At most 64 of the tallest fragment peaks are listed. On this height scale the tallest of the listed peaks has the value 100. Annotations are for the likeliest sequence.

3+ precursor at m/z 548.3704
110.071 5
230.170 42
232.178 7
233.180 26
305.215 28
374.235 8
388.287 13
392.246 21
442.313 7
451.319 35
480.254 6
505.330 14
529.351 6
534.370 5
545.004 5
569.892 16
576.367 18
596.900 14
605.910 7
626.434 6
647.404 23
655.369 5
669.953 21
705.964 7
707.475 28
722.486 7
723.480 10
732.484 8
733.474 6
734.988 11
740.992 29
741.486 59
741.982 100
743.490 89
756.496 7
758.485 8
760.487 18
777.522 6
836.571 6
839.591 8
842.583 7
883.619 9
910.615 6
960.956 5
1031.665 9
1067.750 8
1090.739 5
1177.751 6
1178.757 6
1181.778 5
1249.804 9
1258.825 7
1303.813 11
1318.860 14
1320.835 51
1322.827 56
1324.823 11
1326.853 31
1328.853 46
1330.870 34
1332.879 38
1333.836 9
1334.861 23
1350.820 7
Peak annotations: {"305.215": "whole tag", "392.246": "b1", "442.313": "y2++", "451.319": "y1", "505.330": "b2", "534.370": "y4++", "569.892": "y5++", "576.367": "b3", "596.900": "b6++", "626.434": "y6++", "647.404": "b4", "760.487": "b5", "883.619": "y2", "1067.750": "y4"}
Interpretation: (+304.21)-SLAALK(+304.21)K(+304.21)
Reliability: high
Mass error: -4.2 ppm
Explained intensity: 19%
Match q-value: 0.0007
Observed mass: 1642.089 Da
Termini: one end was not made by the enzyme
Order taken from the database: none

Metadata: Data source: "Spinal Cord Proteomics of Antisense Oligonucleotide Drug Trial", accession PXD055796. The specimen is from Homo sapiens. Sample conditions: run type: fraction series; material: spinal cord tissue; extract: high-pH reversed-phase peptide fraction; fraction: 49. The proteins had been digested by trypsin. Instrument used: Orbitrap Astral. Fragmentation used: HCD.